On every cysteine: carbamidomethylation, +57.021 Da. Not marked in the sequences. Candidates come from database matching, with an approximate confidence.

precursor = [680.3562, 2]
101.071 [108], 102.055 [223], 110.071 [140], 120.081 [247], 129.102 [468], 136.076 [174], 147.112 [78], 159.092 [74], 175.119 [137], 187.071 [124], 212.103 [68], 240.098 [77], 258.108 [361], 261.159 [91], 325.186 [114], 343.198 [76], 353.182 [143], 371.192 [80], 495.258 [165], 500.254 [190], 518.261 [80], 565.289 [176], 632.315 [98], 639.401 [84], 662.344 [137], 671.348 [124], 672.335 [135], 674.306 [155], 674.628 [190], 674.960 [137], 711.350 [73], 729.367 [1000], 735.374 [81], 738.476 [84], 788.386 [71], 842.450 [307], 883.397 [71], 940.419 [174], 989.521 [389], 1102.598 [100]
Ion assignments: 147.112 (y1 +K), 495.258 (y4 +FNS), 632.315 (y5 +H), 729.367 (y6 +P), 842.450 (y7 +L), 989.521 (y8 +F), 1102.598 (y9 +L), 187.071 (b2 +EG), 258.108 (b3 +A), 371.192 (b4 +L), 518.261 (b5 +F), 129.102 (y1-H2O), 711.350 (y6-H2O), 240.098 (b3-H2O), 353.182 (b4-H2O), 500.254 (b5-H2O), 102.055 (a1), 343.198 (a4), 671.348 (prec-H2O++), 261.159 (int(LF)), 110.071 (immonium H), 120.081 (immonium F)
Call: EGALFLPHFNSK - secure
Mods: none; Elemental formula: C64H94N16O17; Mass error: -0.3 ppm; Explained intensity: 68%; Cleavages seen: 8 of 11; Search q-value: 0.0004; Order not shown by the fragments: E1-G2, F9-S11

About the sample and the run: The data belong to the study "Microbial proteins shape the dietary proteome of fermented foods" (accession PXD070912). Experimental condition: material: tempeh; extract: SDS lysate, S-Trap tryptic peptides. The proteins underwent trypsin digestion. Fragment spectra were generated by HCD and measured on Orbitrap Exploris 480.